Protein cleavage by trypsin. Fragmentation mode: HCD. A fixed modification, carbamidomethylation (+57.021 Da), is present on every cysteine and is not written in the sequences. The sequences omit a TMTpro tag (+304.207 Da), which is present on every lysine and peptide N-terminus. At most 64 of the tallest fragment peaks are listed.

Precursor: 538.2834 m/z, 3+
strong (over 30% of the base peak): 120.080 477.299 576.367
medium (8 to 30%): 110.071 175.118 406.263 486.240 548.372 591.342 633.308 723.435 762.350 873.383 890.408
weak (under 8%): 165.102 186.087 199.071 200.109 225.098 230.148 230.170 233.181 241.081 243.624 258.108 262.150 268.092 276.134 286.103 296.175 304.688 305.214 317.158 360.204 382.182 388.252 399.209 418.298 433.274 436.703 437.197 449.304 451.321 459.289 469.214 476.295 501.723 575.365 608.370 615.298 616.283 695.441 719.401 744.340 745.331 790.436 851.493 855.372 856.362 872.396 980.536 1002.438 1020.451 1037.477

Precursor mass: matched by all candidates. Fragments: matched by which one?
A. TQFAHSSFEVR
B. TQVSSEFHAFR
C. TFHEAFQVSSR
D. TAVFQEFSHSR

D fits best. Matches among the b and y ions: 2 for A, 2 for B, 3 for C and 17 for D.

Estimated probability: 99%
What each peak is: 110.071: Imm-H; 120.080: Imm-F; 175.118: y1; 200.109: y3^2; 225.098: internal-SH; 243.624: y4^2; 258.108: internal-QE; 262.150: y2; 276.134: internal-FQ; 305.214: tag ion; 317.158: y5^2; 382.182: y3-NH3; 399.209: y3; 406.263: b1; 436.703: y7-H2O^2; 437.197: y7-NH3^2; 449.304: a2; 459.289: b2-H2O; 469.214: y4-NH3; 477.299: b2; 486.240: y4; 548.372: a3; 576.367: b3; 615.298: y5-H2O; 616.283: y5-NH3; 633.308: y5; 695.441: a4; 723.435: b4; 744.340: y6-H2O; 745.331: y6-NH3; 762.350: y6; 851.493: b5; 872.396: y7-H2O; 873.383: y7-NH3; 890.408: y7; 980.536: b6; 1020.451: y8-NH3; 1037.477: y8